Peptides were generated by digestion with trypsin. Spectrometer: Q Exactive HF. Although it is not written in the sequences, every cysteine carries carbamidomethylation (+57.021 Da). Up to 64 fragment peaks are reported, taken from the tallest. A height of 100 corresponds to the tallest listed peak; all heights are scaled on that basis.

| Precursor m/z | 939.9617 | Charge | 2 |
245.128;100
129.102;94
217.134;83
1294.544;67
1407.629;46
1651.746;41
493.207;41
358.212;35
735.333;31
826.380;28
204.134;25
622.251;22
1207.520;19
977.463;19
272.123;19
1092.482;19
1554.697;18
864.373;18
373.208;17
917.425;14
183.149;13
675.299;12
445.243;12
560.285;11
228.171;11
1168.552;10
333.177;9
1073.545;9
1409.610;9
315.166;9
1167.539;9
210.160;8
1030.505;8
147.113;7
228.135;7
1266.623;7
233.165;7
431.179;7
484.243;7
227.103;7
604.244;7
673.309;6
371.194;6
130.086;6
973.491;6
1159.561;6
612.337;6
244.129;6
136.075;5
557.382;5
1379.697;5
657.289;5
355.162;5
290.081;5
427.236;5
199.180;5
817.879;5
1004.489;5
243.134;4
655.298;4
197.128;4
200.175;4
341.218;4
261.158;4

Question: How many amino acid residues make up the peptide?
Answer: It contains 16 residues.

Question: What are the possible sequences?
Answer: KVPFLSDDLELECEGK
Estimated confidence: 99%

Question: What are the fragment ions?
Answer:
129.102 → y1-H2O
130.086 → y1-NH3
147.113 → y1
197.128 → internal VP
200.175 → a2
204.134 → y2
210.160 → b2-H2O
217.134 → internal PF-CO
228.171 → b2
233.165 → internal FL-CO
243.134 → internal LE
245.128 → internal PF
261.158 → internal FL
290.081 → internal EC
315.166 → y3-H2O
333.177 → y3
358.212 → internal PFL
431.179 → internal LSDD
445.243 → internal PFLS
493.207 → y4
604.244 → y5-H2O
622.251 → y5
675.299 → internal PFLSDD
735.333 → y6
826.380 → y14 2+
864.373 → y7
977.463 → y8
1092.482 → y9
1207.520 → y10
1294.544 → y11
1407.629 → y12
1554.697 → y13
1651.746 → y14

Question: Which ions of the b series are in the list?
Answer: b2.